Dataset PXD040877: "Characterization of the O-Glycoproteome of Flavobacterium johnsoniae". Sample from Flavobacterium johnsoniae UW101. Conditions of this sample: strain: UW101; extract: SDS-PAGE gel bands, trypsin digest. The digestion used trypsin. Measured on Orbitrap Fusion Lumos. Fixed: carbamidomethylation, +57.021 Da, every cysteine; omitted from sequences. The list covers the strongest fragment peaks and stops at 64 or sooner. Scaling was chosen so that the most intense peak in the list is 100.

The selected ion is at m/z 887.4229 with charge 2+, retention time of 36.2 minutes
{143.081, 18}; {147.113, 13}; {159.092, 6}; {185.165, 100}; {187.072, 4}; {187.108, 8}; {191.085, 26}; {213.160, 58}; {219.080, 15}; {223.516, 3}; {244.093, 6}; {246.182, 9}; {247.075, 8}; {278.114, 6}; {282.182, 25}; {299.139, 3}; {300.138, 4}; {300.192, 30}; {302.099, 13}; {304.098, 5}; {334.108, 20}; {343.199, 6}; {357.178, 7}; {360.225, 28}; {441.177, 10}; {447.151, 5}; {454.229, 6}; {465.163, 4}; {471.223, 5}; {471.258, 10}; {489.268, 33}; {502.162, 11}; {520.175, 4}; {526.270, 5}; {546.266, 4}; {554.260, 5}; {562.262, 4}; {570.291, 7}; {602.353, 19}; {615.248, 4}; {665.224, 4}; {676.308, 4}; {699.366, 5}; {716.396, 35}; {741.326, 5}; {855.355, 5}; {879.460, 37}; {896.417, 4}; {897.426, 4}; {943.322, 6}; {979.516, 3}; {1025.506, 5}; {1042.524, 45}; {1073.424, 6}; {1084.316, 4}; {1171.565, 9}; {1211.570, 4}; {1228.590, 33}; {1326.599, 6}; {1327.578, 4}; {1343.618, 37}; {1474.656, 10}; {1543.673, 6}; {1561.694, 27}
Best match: LVSMN[Deamidated]GEYYNIENVK (99%)
Modifications: deamidation on N5
Formula: C78H120N18O27S
Theoretical neutral mass: 1772.8291 Da
Error: +1.2 ppm
Explained intensity: 85%
Bonds covered: 13 of 14
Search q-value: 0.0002
Protein's organism: Flavobacterium johnsoniae
Residues the ladder does not order: L1-V2
Peaks accounted for: 147.113 -> y1; 246.182 -> y2; 360.225 -> y3; 489.268 -> y4; 602.353 -> y5; 716.396 -> y6; 879.460 -> y7; 1042.524 -> y8; 1171.565 -> y9; 1228.590 -> y10; 1343.618 -> y11; 1474.656 -> y12; 1561.694 -> y13; 213.160 -> b2; 300.192 -> b3; 546.266 -> b5; 343.199 -> y3-17; 471.258 -> y4-18; 699.366 -> y6-17; 1025.506 -> y8-17; 1211.570 -> y10-17; 1326.599 -> y11-17; 1543.673 -> y13-18; 282.182 -> b3-18; 185.165 -> a2; 187.072 -> internal GE; 187.108 -> internal VS; 191.085 -> internal SM-28; 219.080 -> internal SM; 244.093 -> internal EN; 247.075 -> internal MN[Deamidated]; 278.114 -> internal YN; 302.099 -> internal N[Deamidated]GE; 304.098 -> internal MN[Deamidated]G; 334.108 -> internal SMN[Deamidated]; 357.178 -> internal NIE; 441.177 -> internal YYN; 465.163 -> internal N[Deamidated]GEY; 471.223 -> internal NIEN; 554.260 -> internal YYNI